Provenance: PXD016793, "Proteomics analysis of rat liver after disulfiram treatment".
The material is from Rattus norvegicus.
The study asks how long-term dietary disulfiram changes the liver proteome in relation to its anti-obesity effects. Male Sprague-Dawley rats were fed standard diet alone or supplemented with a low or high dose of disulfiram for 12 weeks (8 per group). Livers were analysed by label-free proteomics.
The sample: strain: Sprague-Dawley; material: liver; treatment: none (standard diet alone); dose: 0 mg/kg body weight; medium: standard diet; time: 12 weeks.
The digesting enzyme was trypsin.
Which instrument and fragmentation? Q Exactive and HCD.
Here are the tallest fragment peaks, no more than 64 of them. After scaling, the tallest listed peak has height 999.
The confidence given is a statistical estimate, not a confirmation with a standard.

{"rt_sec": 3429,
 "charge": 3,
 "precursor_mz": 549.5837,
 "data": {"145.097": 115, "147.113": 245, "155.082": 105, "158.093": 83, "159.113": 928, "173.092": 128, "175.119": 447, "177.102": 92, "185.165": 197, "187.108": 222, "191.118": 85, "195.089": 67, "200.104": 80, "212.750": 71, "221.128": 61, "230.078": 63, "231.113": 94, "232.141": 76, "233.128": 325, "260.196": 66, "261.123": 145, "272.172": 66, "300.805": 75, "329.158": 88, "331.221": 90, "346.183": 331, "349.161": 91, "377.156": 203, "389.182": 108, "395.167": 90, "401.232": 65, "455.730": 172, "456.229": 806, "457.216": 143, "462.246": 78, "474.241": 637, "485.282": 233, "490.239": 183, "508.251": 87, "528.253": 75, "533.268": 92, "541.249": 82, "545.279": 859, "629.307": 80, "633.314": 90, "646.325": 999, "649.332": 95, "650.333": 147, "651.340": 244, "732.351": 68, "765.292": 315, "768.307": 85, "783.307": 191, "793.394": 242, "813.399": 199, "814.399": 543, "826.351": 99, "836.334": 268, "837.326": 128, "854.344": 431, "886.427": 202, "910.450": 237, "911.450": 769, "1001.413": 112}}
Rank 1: EAGHLC[Carbamidomethyl]DAFTAQNGR, firm, 99%
PTMs: carbamidomethylation on C6; Error: +1.6 ppm; Explained intensity: 49%; Bond coverage: 10 of 14; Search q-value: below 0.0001; Precursor neutral mass: 1645.729 Da; Stretches of unproven order: E1-H4, C6-D7
Fragment assignments:
158.093 y1-NH3
173.092 a2
175.119 y1
195.089 internal GH
200.104 internal AQ
232.141 y2
329.158 y3-NH3
346.183 y3
377.156 b4-H2O
395.167 b4
456.229 y4-H2O
457.216 y4-NH3
474.241 y4
508.251 b5
528.253 y5-NH3
545.279 y5
646.325 y6
765.292 b7-H2O
783.307 b7
793.394 y7
826.351 a8
836.334 b8-H2O
854.344 b8
1001.413 b9